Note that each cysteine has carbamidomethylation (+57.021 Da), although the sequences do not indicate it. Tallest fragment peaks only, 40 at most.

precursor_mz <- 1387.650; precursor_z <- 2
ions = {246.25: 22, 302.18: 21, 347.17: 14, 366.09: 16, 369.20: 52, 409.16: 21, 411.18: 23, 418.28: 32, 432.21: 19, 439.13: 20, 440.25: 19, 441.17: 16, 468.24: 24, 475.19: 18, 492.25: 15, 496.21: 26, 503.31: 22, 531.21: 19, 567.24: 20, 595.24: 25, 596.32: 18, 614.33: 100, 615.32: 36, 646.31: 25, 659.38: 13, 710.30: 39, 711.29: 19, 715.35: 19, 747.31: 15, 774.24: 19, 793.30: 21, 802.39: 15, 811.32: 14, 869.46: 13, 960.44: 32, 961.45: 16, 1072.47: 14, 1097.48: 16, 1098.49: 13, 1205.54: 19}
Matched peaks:
| m/z | ion |
|---|---|
| 246.25 | y2 |
| 418.28 | y4 |
| 614.33 | y6 |
| 715.35 | y7 |
| 802.39 | y8 |
| 960.44 | y10 |
| 1097.48 | y11 |
| 1205.54 | y23(2+) |
| 366.09 | b3 |
| 659.38 | b6 |
| 774.24 | b7 |
| 475.19 | a4 |
| 615.32 | y6 13C |
| 961.45 | y10 13C |
| 1098.49 | y11 13C |
Candidate: M(+15.99)AM(+15.99)HGVDTPIDYLNSHGTSTPVGDVK
How sure: 90%
PTMs: oxidation on M1 and oxidation on M3 | Calculated monoisotopic mass: 2773.2687 Da | Explained intensity: 42% | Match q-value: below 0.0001 | Source protein: 3-oxoacyl-[acyl-carrier-protein] synthase 1 (fabB, P0A953) | Residues: 283-308 | Protein's organism: Escherichia coli | Stretches of unproven order: M1-M3, H4-V6, T8-S15, G17-T18, P21-V22, G23-D24, V25-K26

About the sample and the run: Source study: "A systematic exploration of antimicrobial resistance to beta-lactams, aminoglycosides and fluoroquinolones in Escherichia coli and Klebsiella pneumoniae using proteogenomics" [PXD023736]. The biological material was derived from Escherichia coli. Conditions of this sample: material: cell pellet; medium: Mueller-Hinton II broth; time: overnight culture. The protease here was trypsin. Data were collected with HCD fragmentation on Orbitrap Fusion Lumos. Fragments were measured at unit resolution, so match them within 0.5 m/z.